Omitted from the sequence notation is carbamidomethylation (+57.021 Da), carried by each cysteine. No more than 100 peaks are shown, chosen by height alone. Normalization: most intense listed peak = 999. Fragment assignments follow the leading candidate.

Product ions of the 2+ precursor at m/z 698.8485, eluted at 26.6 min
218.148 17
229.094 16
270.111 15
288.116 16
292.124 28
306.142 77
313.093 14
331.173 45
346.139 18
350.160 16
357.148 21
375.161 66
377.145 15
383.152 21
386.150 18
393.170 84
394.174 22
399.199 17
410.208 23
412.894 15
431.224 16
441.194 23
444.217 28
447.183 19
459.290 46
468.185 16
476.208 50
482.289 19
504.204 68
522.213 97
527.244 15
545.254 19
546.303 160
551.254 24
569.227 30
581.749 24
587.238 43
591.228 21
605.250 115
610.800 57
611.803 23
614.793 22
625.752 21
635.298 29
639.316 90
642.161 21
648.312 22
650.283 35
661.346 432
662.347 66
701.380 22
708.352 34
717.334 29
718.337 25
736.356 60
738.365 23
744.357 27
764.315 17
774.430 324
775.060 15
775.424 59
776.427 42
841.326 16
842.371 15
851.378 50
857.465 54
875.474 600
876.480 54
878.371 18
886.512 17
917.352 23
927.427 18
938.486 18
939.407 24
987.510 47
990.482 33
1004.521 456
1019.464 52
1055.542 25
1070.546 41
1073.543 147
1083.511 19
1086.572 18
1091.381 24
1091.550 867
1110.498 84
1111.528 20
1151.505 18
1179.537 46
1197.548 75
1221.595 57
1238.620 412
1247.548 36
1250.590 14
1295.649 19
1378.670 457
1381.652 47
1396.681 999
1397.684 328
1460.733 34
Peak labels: 218.148: y2 +AK; 459.290: y4 +QL; 661.346: y6 +DS; 331.173: y6^2; 774.430: y7 +L; 875.474: y8 +T; 1004.521: y9 +E; 1091.550: y10 +S; 1238.620: y11 +F; 1295.649: y12 +G; 648.312: y12^2; 306.142: b3 +TGF; 393.170: b4 +S; 522.213: b5 +E; 736.356: b7 +TL; 851.378: b8 +D; 1179.537: b11 +SQL; 1250.590: b12 +A; 857.465: y8-H2O; 987.510: y9-NH3; 1073.543: y10-H2O; 1221.595: y11-NH3; 610.800: y11-H2O^2; 639.316: y12-H2O^2; 375.161: b4-H2O; 504.204: b5-H2O; 605.250: b6-H2O; 708.352: a7; 1396.681: precursor; 394.174: b4 iso1; 662.347: y6 iso1; 876.480: y8 iso1; 1397.684: precursor iso1
First choice: TGFSETLDSQLAK
Estimated probability: 99%
Mods: none
Monoisotopic mass: 1395.6882 Da
Error: -4.1 ppm
Bonds covered: 11 of 12
Protein match: Mitochondrial escape protein 2 (PDIGIT_LOCUS4189, A0A9W4UA21)
Protein's organism: Periconia digitata
Order taken from the database: Q10-L11

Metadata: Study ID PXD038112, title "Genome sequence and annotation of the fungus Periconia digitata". The sample was prepared from Periconia digitata. The sample: strain: Y3 (CNCM I-4278); material: mycelium. The protein sample was treated with trypsin for digestion. The instrument was timsTOF Pro.